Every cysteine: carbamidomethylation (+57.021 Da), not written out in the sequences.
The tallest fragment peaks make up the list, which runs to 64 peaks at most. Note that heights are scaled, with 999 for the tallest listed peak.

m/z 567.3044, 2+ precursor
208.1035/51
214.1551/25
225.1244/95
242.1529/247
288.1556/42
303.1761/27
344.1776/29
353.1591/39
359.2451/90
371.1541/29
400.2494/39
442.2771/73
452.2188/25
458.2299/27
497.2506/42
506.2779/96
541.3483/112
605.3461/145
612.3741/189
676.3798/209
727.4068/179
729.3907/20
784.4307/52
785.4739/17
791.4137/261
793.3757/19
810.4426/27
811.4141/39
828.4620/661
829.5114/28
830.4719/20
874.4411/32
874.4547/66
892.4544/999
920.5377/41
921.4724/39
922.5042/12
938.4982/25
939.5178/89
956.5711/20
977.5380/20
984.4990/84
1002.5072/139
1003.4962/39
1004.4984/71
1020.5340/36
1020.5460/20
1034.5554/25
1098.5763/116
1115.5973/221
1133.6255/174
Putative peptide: IQTDAVM[+15.9949]ALR
Chance of being right: 0.50
Alternative assignments: LQTDAVM[+15.9949]ALR, 0.50
Precursor neutral mass: 1132.594 Da
Fragment ions for the first candidate:
- 359.2451: y3
- 506.2779: y4
- 605.3461: y5
- 303.1761: y5++
- 676.3798: y6
- 791.4137: y7
- 892.4544: y8
- 1020.5340: y9
- 242.1529: b2
- 458.2299: b4
- 442.2771: y4-CH4SO
- 541.3483: y5-CH4SO
- 828.4620: y8-CH4SO
- 874.4411: y8-H2O
- 1002.5072: y9-H2O
- 1003.4962: y9-NH3
- 225.1244: b2-NH3
- 214.1551: a2

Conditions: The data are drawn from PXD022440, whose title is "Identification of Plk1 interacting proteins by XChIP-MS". organism=Xenopus laevis. Sample details: material: chromatin immunoprecipitate from sperm nuclei replicated in egg extract; extract: formaldehyde cross-linked chromatin immunoprecipitation, in-gel tryptic digest. Proteins were subjected to digestion with trypsin. The instrument used was TripleTOF 4600.